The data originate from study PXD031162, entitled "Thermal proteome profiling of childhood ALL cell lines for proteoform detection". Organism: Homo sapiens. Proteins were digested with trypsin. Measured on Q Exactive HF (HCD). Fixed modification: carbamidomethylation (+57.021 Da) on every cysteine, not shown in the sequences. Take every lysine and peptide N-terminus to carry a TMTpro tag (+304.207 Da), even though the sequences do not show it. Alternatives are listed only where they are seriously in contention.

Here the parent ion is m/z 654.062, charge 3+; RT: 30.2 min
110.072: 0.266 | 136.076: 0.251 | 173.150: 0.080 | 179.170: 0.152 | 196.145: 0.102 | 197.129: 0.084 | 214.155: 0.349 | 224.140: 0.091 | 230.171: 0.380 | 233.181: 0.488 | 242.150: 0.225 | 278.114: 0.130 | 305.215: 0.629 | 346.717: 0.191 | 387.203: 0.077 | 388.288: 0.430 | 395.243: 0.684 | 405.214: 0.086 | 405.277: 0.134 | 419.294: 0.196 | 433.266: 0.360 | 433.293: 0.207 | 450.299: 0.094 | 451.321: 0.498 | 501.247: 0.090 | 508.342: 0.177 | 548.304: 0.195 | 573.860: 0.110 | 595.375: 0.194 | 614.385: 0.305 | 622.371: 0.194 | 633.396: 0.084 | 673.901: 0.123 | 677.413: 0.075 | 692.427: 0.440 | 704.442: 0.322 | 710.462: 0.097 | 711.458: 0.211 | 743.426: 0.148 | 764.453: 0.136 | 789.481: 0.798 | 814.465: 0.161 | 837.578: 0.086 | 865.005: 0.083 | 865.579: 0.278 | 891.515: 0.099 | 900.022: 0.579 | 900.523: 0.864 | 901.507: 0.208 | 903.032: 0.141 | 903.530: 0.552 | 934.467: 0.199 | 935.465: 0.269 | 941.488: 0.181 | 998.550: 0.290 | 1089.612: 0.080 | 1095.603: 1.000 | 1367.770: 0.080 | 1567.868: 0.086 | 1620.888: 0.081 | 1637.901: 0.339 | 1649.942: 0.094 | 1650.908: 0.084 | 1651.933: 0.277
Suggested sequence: QKPPSAEYK 0.99
Chemical formula: C71[13C]21H149N15[15N]6O24; Theoretical neutral mass: 1959.1611 Da; Explained intensity: 30%; Bond coverage: 8 of 8; From protein: Microtubule-actin cross-linking factor 1, isoforms 6/7 (MACF1, O94854); Termini: one end was not made by the enzyme; Order not fixed by the main ion series: none
Explained peaks:
m/z 136.076: imm. Y
m/z 305.215: intact tag
m/z 405.277: a1
m/z 433.293: b2^2
m/z 451.321: y1
m/z 548.304: y7^2
m/z 573.860: b5^2
m/z 614.385: y2
m/z 673.901: b7^2
m/z 743.426: y3
m/z 764.453: y8^2
m/z 814.465: y4
m/z 837.578: a2
m/z 865.579: b2
m/z 901.507: y5
m/z 998.550: y6
m/z 1095.603: y7